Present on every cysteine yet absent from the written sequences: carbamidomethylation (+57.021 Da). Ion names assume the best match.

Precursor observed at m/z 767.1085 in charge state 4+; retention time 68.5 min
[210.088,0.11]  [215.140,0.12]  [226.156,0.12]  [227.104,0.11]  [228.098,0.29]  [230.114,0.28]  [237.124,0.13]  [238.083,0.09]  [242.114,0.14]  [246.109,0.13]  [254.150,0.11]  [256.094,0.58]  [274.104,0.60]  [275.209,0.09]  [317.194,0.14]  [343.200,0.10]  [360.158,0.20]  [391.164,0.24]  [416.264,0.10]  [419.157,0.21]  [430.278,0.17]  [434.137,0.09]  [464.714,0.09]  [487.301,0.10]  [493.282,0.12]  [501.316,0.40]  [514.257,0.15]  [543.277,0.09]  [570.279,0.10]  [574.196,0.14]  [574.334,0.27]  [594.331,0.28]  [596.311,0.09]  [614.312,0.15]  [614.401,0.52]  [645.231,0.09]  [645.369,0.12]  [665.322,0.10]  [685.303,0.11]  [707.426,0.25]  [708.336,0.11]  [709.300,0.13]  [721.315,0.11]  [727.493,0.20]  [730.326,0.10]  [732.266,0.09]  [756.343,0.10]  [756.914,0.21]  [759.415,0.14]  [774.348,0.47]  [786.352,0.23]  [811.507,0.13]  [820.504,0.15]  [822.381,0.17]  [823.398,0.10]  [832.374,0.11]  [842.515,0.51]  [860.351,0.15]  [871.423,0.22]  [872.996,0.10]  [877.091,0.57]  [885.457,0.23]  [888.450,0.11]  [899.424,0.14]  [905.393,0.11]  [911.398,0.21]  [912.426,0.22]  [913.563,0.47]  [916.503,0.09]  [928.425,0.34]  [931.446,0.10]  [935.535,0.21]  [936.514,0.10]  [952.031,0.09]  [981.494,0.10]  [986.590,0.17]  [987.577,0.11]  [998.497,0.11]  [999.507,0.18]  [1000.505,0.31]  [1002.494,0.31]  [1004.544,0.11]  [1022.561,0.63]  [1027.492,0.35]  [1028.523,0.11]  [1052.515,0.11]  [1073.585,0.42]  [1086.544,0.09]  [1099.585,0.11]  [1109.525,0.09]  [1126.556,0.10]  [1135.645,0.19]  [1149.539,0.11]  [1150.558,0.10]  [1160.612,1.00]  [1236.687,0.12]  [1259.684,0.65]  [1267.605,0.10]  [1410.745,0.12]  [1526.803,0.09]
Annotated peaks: 275.209 = y(2) +KK | 493.282 = y(4) +SM | 594.331 = y(5) +T | 820.504 = y(7) +LL | 935.535 = y(8) +D | 1022.561 = y(9) +S | 1135.645 = y(10) +I | 1236.687 = y(11) +T | 1410.745 = y(13) +SS | 885.457 = y(16)^2+ +PFD | 877.091 = y(24)^3+ | 931.446 = y(25)^3+ +Y | 274.104 = b(3) +DGT | 1004.544 = y(9)-H2O | 256.094 = b(3)-H2O | 419.157 = b(4)-H2O | 246.109 = a(3) | 360.158 = internal-PFD | 434.137 = internal-CDAS | 574.196 = internal-PSNCD | 645.231 = internal-PSNCDA
Match: DGTYPSNCDASKPFDSSTISDLLTSMKK
Est. probability: 99%
Molecular formula: C129H205N33O49S2; Precursor error: +1.4 ppm; Backbone bonds with an ion: 12 of 27; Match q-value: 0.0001; Order not fixed by the main ion series: D1-T3, P5-K12, P13-D15, S25-M26

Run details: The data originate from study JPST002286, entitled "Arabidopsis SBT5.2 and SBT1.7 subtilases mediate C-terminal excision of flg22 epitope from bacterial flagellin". The sample: organism: Arabidopsis thaliana; strain: Columbia; material: submerged culture medium; genotype: wild type; medium: B5 liquid medium with 1% sucrose; extract: Lys-C/trypsin digest. Digestion protease: trypsin. Fragmentation was carried out by HCD, with Q Exactive as the instrument.